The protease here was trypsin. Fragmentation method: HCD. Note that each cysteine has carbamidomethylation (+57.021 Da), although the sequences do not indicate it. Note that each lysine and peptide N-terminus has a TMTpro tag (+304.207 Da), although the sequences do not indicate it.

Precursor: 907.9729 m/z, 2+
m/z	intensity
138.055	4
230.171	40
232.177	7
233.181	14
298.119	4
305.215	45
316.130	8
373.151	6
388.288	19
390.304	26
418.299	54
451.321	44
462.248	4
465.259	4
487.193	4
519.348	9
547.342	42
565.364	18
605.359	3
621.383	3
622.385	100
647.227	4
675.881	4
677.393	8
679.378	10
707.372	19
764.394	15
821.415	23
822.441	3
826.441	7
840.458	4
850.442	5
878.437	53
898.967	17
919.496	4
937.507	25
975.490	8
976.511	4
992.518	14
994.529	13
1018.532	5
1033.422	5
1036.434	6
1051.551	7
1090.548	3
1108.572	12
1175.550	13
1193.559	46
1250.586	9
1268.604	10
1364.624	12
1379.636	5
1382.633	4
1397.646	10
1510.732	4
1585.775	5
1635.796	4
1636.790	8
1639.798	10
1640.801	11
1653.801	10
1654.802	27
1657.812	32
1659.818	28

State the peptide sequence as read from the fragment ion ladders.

Precursor m/z = 907.9729, charge = 2+, neutral mass = 1813.931 Da.

y ions, from the C-terminus, starting at water plus a proton (19.018):
y1 451.321: +432.303 = K(+304.21)
y2 565.364: +114.043 = N
y3 622.385: +57.021 = G
y ion 840.458: +218.073 = maybe A + M(+15.99), or M + S; order not shown
y ion 937.507: +97.049 = P
y ion 994.529: +57.022 = G
y ion 1051.551: +57.022 = G
y ion 1108.572: +57.021 = G
y ion 1268.604: +160.032 = C(+57.02)
y ion 1397.646: +129.042 = E
Mass difference, last y ion to MH+: 417.29 = L/I with the terminal +304.21

The b-ion series, read from the N-terminus, with a start of 1.007 (one proton):
b1 418.299: +417.292 = L/I with the terminal +304.21
b2 547.342: +129.043 = E
b3 707.372: +160.030 = C(+57.02)
b4 764.394: +57.022 = G
b5 821.415: +57.021 = G
b6 878.437: +57.022 = G
b7 975.490: +97.053 = P
b ion 1193.559: +218.069 = maybe A + M(+15.99), or M + S; order not shown
b ion 1250.586: +57.027 = G
b ion 1364.624: +114.038 = N
MH+ less water exceeds the last b ion by 432.30, corresponding to K(+304.21)

From these steps alone: LECGGGP[218.069]GNK. Read L as L or I.

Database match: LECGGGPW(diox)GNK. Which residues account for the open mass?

- W(diox): calculated 218.069, observed 218.069
Whole peptide: calculated 1813.928 Da, measured 1813.931.

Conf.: high, 90%
Peak identities:
intact tag	305.215
internal PW(diox)	316.130
internal GPW(diox)	373.151
a1	390.304
b1	418.299
y1	451.321
internal PW(diox)GN	487.193
a2	519.348
b2	547.342
y2	565.364
y3-17	605.359
y3	622.385
a3	679.378
b3	707.372
b4	764.394
b5	821.415
y4-18	822.441
y4	840.458
a6	850.442
b6	878.437
prec-18(2+)	898.967
y5	937.507
b7	975.490
y6	994.529
y7	1051.551
y8	1108.572
b8-18	1175.550
b8	1193.559
b9	1250.586
y9	1268.604
b10	1364.624
y10-18	1379.636
y10	1397.646